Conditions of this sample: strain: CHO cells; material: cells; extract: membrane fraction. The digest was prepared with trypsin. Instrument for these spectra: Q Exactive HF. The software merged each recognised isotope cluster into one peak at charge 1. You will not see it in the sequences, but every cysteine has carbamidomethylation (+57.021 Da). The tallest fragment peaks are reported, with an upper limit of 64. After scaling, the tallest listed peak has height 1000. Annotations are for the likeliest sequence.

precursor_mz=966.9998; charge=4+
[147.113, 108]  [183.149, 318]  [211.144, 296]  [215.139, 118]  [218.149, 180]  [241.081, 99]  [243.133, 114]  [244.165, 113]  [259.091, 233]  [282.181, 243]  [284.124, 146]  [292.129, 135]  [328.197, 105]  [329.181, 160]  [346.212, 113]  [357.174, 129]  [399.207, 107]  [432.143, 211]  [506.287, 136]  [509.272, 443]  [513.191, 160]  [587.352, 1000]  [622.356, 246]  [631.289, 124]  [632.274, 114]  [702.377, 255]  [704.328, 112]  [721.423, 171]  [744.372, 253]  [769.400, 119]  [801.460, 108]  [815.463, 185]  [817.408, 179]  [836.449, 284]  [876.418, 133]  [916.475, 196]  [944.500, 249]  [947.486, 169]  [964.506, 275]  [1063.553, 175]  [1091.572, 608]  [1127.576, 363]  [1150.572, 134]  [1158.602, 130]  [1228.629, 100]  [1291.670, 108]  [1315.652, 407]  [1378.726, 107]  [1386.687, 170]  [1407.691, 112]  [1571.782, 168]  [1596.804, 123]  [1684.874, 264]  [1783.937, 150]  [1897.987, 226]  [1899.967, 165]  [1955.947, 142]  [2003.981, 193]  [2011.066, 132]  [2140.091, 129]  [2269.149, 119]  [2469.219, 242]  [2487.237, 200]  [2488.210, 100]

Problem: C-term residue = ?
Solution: Lysine (K)

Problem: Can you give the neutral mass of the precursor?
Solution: That works out to 3863.970 Da: (m/z − 1.00728) × 4.

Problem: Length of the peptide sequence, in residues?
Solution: 35 residues in total.

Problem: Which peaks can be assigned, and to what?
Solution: 147.113 -> y1, 218.149 -> y2, 346.212 -> y3, 509.272 -> y4, 622.356 -> y5, 721.423 -> y6, 836.449 -> y7, 964.506 -> y8, 1127.576 -> y9, 1228.629 -> y10, 1315.652 -> y11, 1386.687 -> y12, 916.475 -> b9, 1158.602 -> b11, 1571.782 -> b15, 1684.874 -> b16, 1783.937 -> b17, 1897.987 -> b18, 2011.066 -> b19, 2140.091 -> b20, 2269.149 -> b21, 328.197 -> y3-H2O, 329.181 -> y3-NH3, 947.486 -> y8-NH3, 282.181 -> internal-PLA, 284.124 -> internal-PAD, 357.174 -> internal-NLE

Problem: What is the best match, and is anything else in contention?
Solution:
  VPADTFTALKNPNAMLVNLEEPLASTYQDVLYQAK [99%]

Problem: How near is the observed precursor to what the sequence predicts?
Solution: Expected m/z 966.9987; deviation +1.2 ppm.

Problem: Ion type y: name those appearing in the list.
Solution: y1, y2, y3, y4, y5, y6, y7, y8, y9, y10, y11 and y12.